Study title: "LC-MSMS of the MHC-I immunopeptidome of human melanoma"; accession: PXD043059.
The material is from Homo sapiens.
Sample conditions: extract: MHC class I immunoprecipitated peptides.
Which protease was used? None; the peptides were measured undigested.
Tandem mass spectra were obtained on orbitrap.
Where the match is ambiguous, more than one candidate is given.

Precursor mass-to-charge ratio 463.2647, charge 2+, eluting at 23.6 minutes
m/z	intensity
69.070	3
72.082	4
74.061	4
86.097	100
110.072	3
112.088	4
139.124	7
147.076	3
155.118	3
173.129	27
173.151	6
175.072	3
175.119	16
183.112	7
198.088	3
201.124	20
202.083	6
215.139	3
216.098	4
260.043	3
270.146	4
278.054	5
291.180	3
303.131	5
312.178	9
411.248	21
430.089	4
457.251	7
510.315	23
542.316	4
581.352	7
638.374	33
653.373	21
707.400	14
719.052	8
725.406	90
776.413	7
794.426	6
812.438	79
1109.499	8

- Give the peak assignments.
  72.082: imm(V); 86.097: imm(L/I); 110.072: imm(H); 112.088: imm(R-NH3); 147.076: SS-CO internal; 173.129: a2; 175.072: SS internal; 175.119: y1; 183.112: b2-H2O; 198.088: SGA-H2O internal; 201.124: b2; 216.098: SGA internal; 270.146: b3-H2O; 291.180: y5++; 303.131: SSGA internal; 312.178: y2; 411.248: y3; 510.315: y4; 581.352: y5; 638.374: y6; 707.400: y7-H2O; 725.406: y7; 794.426: y8-H2O; 812.438: y8

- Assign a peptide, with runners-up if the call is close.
  ISSGAVVHR
Confidence: 0.99
Close rivals: none

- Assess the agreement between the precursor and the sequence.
  From the calculated m/z, 463.2643, an error of +0.8 ppm follows.

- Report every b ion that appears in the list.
  b2.